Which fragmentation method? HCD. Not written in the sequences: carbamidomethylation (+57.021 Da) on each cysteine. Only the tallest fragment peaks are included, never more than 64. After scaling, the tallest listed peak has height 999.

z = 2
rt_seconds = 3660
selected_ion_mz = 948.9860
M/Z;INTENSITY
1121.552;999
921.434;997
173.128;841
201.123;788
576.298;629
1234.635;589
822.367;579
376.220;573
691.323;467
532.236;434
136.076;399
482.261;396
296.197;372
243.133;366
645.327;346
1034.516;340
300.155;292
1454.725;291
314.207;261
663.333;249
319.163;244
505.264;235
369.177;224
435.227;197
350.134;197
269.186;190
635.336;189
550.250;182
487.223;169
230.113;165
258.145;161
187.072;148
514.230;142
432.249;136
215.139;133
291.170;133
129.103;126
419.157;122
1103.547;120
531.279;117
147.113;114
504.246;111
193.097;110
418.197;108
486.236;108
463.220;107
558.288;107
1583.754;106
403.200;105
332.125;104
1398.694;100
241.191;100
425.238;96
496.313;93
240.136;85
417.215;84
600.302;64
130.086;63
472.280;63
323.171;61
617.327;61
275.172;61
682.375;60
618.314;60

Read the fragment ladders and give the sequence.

A precursor at m/z 948.9860 with charge 2+ means a neutral mass of 1895.957 Da.

y-ion series, C-terminus onward, starting at 19.018 (water plus a proton):
y1 147.113: +128.095 = K
y2 275.172: +128.059 = Q
y3 376.220: +101.048 = T
y4 505.264: +129.044 = E
y5 576.298: +71.034 = A
y6 691.323: +115.025 = D
y7 822.367: +131.044 = M
y8 921.434: +99.067 = V
y9 1034.516: +113.082 = L/I
y10 1121.552: +87.036 = S
y11 1234.635: +113.083 = L/I
y13 1454.725: +220.090 = a gap (could be G + Y, in either order)
y14 1583.754: +129.029 = E
Delta mass, final y ion to intact peptide (MH+): 313.21 = a stretch of undetermined residues

b ladder as read from the N-terminus, with a proton (1.007) as the base:
b2 201.123: +200.116 = a gap (could be L/I + S, or T + V, in either order)
b3 314.207: +113.084 = L/I
b? 663.333: +349.126 = a gap (could be W + Y, in either order)

So far the sequence reads (200.116 Da)LE(220.090 Da)LSLVMDAETQK, with masses in place of the unread parts. L is written for L/I.

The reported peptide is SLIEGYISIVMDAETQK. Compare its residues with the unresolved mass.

200.116 Da is SL, whose residues add up to 200.116.
220.090 Da is GY, whose residues add up to 220.085.
Total: 1895.955 Da calculated, 1895.957 Da from the precursor.

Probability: 99%
Assigned peaks: 129.103: y1-H2O | 130.086: y1-NH3 | 136.076: imm(Y) | 147.113: y1 | 173.128: a2 | 187.072: internal EG | 201.123: b2 | 215.139: internal IE-CO | 230.113: internal TQ | 243.133: internal IE | 258.145: y2-NH3 | 275.172: y2 | 296.197: b3-H2O | 300.155: internal IEG | 314.207: b3 | 332.125: internal EGY-H2O | 350.134: internal EGY | 376.220: y3 | 425.238: b4-H2O | 463.220: internal IEGY | 482.261: b5-H2O | 505.264: y4 | 558.288: y5-H2O | 576.298: y5 | 635.336: a6 | 645.327: b6-H2O | 663.333: b6 | 691.323: y6 | 822.367: y7 | 921.434: y8 | 1034.516: y9 | 1103.547: y10-H2O | 1121.552: y10 | 1234.635: y11 | 1454.725: y13 | 1583.754: y14